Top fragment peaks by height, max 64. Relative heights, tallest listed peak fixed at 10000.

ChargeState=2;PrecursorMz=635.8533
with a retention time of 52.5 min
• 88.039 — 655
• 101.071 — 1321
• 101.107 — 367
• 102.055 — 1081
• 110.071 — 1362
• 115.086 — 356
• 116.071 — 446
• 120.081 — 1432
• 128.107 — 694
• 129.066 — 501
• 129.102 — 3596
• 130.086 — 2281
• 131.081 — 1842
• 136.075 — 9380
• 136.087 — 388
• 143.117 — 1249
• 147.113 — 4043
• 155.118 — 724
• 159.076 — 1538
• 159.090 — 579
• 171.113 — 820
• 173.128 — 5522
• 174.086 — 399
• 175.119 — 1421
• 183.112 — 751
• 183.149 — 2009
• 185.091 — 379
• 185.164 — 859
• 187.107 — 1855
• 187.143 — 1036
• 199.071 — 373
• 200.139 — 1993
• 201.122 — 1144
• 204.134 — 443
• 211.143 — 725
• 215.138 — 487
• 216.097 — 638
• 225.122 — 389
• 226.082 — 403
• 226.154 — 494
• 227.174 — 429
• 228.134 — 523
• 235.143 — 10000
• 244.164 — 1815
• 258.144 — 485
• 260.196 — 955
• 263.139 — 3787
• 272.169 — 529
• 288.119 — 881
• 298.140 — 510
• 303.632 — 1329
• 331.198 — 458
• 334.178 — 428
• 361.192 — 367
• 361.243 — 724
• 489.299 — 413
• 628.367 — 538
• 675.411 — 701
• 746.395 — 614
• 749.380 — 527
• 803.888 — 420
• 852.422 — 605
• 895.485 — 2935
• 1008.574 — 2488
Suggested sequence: YVLGYK[Carboxymethyl]QTLK - 0.75
Precursor neutral mass: 1269.692 Da
Assignments: a2 (235.143), Y immonium (136.075), y1 (147.113), b2 (263.139), y1-H2O (129.102), y7 (895.485), y8 (1008.574), y1-NH3 (130.086), Q immonium (101.071), internal LG-CO (143.117), internal TL-CO (187.143), y2 (260.196), internal LG (171.113), y3 (361.243), y5 (675.411), internal TL (215.138), internal LGY (334.178), y4 (489.299), K immonium (101.107)

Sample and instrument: Species listed for the study: Caenorhabditis elegans and Homo sapiens. Proteolysis was carried out with trypsin. Acquisition details: instrument Q Exactive HF, fragmentation HCD.